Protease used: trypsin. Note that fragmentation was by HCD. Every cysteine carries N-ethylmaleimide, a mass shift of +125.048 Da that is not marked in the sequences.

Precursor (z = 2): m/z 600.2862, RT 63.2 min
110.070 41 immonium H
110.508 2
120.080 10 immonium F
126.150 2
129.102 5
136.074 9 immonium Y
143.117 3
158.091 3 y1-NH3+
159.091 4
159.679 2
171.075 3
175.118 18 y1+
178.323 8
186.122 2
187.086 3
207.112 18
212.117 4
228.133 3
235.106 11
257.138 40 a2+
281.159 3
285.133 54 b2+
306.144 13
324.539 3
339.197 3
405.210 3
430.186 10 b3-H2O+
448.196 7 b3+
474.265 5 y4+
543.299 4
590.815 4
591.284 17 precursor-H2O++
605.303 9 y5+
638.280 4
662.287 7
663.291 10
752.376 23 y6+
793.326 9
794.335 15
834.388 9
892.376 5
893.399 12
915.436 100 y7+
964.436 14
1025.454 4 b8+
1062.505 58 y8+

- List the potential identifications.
  HFYFMALDR, 99%

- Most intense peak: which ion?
  The identity of the m/z 915.436 peak is y7+: the last 7 residues (YFMALDR), charge 1+.

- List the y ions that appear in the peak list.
  y1, y4, y5, y6, y7 and y8.